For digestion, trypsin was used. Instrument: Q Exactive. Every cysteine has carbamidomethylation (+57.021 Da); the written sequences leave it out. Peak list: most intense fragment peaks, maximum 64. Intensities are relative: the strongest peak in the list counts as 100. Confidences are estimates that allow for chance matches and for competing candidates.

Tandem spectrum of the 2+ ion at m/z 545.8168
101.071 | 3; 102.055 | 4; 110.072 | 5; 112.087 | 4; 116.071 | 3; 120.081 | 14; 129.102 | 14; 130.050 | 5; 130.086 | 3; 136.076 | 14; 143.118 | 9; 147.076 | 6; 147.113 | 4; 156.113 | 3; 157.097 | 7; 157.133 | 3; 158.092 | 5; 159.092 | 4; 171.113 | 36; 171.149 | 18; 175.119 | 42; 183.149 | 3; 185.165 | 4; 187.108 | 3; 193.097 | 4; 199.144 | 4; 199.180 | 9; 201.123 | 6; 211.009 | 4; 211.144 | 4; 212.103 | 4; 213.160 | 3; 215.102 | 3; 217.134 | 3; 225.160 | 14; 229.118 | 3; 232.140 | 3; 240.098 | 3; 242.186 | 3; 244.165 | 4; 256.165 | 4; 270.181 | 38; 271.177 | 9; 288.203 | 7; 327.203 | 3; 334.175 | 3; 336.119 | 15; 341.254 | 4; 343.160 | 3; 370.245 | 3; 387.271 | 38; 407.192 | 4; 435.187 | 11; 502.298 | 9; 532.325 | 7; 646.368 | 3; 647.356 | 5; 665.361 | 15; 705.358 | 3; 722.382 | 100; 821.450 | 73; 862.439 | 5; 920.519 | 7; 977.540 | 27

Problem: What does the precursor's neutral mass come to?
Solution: 1089.619 Da = 2 × (m/z − 1.00728).

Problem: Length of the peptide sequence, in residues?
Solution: Length: 10 residues.

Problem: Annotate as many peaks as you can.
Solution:
175.119: y(1) +R
288.203: y(2) +L
387.271: y(3) +V
502.298: y(4) +D
665.361: y(5) +Y
722.382: y(6) +G
821.450: y(7) +V
920.519: y(8) +V
977.540: y(9) +G
171.113: b(2) +LG
270.181: b(3) +V
158.092: y(1)-NH3
271.177: y(2)-NH3
370.245: y(3)-NH3
647.356: y(5)-H2O
705.358: y(6)-NH3
143.118: a(2)
242.186: a(3)
129.102: internal GV-CO
157.097: internal GV
171.149: internal VV-CO
185.165: internal VL-CO
187.108: internal DV-CO
199.144: internal VV
213.160: internal VL
215.102: internal DV
256.165: internal GVV
336.119: internal GYD
435.187: internal VGYD
112.087: immonium R-NH3
136.076: immonium Y

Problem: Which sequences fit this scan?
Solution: LGVVGYDVLR
Assignment confidence: 99%

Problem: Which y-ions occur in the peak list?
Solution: y1, y2, y3, y4, y5, y6, y7, y8 and y9.

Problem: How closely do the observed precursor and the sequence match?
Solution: Since the calculated m/z is 545.8164, the error works out to +0.7 ppm.